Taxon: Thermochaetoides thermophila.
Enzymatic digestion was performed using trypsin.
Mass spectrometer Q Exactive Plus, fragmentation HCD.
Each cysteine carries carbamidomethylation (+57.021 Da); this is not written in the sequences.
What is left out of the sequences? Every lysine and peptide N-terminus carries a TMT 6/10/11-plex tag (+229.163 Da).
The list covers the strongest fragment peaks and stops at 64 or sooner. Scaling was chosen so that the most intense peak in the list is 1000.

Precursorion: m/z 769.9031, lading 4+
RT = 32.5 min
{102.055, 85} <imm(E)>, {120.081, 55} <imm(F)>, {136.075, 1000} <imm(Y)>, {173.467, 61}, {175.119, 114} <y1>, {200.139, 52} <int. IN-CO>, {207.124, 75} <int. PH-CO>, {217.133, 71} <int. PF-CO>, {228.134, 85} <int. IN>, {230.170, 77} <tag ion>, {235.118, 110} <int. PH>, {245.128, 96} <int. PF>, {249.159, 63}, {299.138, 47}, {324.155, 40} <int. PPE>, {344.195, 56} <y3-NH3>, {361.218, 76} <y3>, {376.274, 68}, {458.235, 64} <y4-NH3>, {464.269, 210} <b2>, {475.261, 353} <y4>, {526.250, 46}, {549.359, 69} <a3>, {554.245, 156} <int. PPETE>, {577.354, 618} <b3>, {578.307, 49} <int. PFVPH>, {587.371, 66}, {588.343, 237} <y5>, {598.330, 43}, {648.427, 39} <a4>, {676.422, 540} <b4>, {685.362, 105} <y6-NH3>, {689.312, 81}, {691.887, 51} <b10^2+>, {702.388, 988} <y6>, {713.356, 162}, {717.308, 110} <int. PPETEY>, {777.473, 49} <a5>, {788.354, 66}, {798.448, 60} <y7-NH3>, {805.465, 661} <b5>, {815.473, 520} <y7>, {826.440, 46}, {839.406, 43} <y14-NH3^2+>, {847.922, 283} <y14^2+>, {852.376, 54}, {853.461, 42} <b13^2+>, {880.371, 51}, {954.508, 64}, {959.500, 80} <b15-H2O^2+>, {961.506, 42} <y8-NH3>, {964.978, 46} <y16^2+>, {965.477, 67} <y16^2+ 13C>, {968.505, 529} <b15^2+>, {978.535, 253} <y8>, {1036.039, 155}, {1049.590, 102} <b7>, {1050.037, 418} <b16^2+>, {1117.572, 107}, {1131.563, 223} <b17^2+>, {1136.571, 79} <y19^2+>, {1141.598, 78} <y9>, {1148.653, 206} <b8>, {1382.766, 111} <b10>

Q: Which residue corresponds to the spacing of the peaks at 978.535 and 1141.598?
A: The peaks are 163.063 apart, matching tyrosine (Y) with residue mass 163.063.

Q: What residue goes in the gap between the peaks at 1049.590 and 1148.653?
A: Gap 99.063: valine (V), residue mass 99.068.

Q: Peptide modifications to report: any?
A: Negative.

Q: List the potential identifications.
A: SFLVEPFVPHPPETEYYININSVR, probability 99%

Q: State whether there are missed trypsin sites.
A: The peptide contains none.

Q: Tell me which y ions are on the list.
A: y1, y3, y4, y5, y6, y7, y8, y9, y14, y16 and y19.